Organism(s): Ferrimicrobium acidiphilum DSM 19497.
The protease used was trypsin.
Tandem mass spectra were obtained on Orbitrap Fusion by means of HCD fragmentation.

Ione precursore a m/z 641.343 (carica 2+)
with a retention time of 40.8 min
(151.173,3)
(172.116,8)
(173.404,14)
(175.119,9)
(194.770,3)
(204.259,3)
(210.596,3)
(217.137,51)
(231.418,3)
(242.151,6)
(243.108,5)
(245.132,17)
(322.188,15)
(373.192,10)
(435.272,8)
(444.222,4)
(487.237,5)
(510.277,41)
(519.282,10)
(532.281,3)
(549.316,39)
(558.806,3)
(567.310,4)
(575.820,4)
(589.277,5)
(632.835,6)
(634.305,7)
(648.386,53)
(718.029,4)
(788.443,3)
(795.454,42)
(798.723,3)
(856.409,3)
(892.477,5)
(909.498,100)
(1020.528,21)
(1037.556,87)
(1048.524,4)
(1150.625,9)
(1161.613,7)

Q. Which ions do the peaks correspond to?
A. 175.119 is y1+; 217.137 is a2+; 242.151 is int(LQ); 243.108 is int(QN); 245.132 is b2+; 322.188 is y2+; 373.192 is b3+; 435.272 is y3+; 487.237 is b4+; 519.282 is y8++; 549.316 is y4+; 567.310 is y9-NH3++; 575.820 is y9++; 632.835 is precursor-NH3++; 634.305 is b5+; 648.386 is y5+; 795.454 is y6+; 892.477 is y7-NH3+; 909.498 is y7+; 1020.528 is y8-NH3+; 1037.556 is y8+

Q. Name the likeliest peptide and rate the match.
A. MLQNFVNIFR
Estimated confidence: 0.99

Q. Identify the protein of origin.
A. Protein translocase subunit SecY (secY, A0A0D8FYR4), residues 1 to 10.

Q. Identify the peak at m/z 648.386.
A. m/z 648.386 is labelled y5+, which refers to the last 5 residues (VNIFR), charge 1+.